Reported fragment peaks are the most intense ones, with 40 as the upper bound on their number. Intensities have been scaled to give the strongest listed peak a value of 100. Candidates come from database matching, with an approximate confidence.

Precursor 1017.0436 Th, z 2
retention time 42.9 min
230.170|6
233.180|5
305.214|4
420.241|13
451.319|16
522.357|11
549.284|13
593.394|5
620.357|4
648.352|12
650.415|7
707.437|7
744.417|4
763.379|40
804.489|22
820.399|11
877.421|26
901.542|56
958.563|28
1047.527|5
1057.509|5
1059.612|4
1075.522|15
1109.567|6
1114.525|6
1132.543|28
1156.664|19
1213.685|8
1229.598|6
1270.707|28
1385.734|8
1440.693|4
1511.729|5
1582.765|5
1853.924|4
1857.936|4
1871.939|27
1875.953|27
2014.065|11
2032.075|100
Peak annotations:
y1 +K[TMTpro]: 451.32
y2 +A: 522.36
y3 +A: 593.39
y4 +G: 650.42
y5 +G: 707.44
y6 +P: 804.49
y7 +P: 901.54
y8 +G: 958.56
y9 +T: 1059.61
y10 +P: 1156.66
y11 +G: 1213.69
y12 +G: 1270.71
y13 +D: 1385.73
b1 +[TMTpro]-D: 420.24
b2 +E: 549.28
b3 +V: 648.35
b4 +D: 763.38
b5 +G: 820.40
b6 +G: 877.42
b8 +PT: 1075.52
b9 +G: 1132.54
b10 +P: 1229.60
b13 +PGG: 1440.69
b14 +A: 1511.73
b15 +A: 1582.77
b8-H2O: 1057.51
b9-H2O: 1114.53
a3: 620.36
a8: 1047.53
intact tag: 305.21
Peptide call: [TMTpro]-DEVDGGPTGPPGGAAK[TMTpro]
P(correct): 0.99
Formula: C75[13C]14H143N19[15N]4O30; Calculated mass: 2032.0722 Da; Share of listed intensity explained: 68%; Cleavages seen: 15 of 15; Source protein: Cell cycle control protein 50A (Tmem30a, Q6AY41); Residues: 9-24; Neutral mass: 2032.073 Da; Order taken from the database: none

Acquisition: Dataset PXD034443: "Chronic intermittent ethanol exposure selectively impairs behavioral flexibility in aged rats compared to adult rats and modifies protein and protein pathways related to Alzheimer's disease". Biological source: Rattus norvegicus. Sample details: material: hippocampus; time: aged (70 weeks old at start); tmt mix: ethanol gavage and water gavage rats; fraction: 13. Protein digestion was performed with trypsin. What were the spectra measured on? Q Exactive HF.